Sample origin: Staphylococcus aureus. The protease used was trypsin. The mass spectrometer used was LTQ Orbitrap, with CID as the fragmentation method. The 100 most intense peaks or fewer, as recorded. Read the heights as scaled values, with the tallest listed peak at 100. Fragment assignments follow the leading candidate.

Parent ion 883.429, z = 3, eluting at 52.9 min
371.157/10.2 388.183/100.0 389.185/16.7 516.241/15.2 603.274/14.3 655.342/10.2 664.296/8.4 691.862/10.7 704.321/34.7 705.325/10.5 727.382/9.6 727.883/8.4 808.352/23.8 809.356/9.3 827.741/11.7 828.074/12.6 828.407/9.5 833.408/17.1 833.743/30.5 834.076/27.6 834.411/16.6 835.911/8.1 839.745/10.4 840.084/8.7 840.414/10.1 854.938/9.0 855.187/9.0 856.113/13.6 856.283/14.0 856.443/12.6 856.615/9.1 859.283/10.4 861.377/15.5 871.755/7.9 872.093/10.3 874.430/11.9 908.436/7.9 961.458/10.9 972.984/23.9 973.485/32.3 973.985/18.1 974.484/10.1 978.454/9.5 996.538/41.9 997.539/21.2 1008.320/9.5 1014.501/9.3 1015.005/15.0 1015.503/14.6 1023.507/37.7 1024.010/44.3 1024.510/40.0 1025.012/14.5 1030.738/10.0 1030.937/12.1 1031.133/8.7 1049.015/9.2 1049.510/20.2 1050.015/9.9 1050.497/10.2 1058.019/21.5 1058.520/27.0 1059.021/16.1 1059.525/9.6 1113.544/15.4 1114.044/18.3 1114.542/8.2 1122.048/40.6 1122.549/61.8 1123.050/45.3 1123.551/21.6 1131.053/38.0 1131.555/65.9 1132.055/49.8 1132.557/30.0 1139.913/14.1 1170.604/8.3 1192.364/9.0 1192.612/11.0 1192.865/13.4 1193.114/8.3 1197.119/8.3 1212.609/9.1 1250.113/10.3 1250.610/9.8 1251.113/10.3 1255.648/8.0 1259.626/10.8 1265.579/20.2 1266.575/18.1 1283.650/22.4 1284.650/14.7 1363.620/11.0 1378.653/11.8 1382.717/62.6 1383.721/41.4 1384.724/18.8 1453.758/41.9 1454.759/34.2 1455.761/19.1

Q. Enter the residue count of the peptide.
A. Number of residues: 27.

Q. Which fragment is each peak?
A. 388.183 y4; 516.241 y5 +Q; 603.274 y6 +S; 704.321 y7 +T; 874.430 y9 +GL; 961.458 y10 +S; 655.342 b7; 996.538 b10 +DII; 1212.609 b12 +DT; 1283.650 b13 +A; 1382.717 b14 +V; 1453.758 b15 +A; 371.157 y4-NH3; 1255.648 a13; 389.185 y4 13C; 705.325 y7 13C; 997.539 b10 13C; 1284.650 b13 13C; 1383.721 b14 13C; 1384.724 b14 13C2; 1454.759 b15 13C; 1455.761 b15 13C2

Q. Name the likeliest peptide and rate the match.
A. QAIDAGVDIIDTAVASM(+15.99)SGLTSQPSAN (0.99)

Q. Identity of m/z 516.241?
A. That's y5 at m/z 516.241, in other words the last 5 residues (QPSAN), charge 1+.

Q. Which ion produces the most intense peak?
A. The annotation at m/z 388.183 is y4, which stands for the last 4 residues (PSAN), charge 1+.